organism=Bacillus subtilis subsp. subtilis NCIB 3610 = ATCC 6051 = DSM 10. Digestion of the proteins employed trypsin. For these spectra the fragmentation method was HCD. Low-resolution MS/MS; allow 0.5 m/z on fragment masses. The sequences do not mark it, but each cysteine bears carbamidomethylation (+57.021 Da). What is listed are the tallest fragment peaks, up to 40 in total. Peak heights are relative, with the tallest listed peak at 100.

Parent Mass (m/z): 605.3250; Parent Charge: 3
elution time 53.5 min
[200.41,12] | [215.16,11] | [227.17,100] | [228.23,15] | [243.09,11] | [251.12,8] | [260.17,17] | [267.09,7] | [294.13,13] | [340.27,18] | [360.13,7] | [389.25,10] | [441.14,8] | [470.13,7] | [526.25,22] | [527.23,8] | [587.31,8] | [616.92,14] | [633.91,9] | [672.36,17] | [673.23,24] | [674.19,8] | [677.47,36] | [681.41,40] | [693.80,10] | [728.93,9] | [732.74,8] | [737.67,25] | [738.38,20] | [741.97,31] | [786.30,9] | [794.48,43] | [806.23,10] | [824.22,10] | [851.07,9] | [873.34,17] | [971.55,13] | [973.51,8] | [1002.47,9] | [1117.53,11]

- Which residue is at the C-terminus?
  It is lysine (K).

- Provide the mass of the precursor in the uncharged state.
  1812.953 Da, obtained as 3 × (m/z − 1.00728).

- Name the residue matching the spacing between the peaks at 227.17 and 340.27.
  The spacing comes out at 113.10. That corresponds to leucine or isoleucine (L/I), residue mass 113.08.

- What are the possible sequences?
  LLLIEDDESLFHEIK
Match confidence: near certain, 99%

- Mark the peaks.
  227.17 (b2) | 243.09 (y2-NH3) | 260.17 (y2) | 340.27 (b3) | 389.25 (y3) | 526.25 (y4) | 527.23 (y4 isotope) | 616.92 (y10 2+) | 672.36 (y11-H2O 2+) | 673.23 (y5) | 674.19 (y5 isotope) | 681.41 (y11 2+) | 728.93 (y12-H2O 2+) | 737.67 (y12 2+) | 786.30 (y6) | 794.48 (y13 2+) | 851.07 (y14 2+) | 873.34 (y7) | 1002.47 (y8) | 1117.53 (y9)

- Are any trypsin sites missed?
  No.

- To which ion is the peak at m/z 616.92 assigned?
  m/z 616.92 is assigned as y10 2+, that is, the last 10 residues (DDESLFHEIK), charge 2+.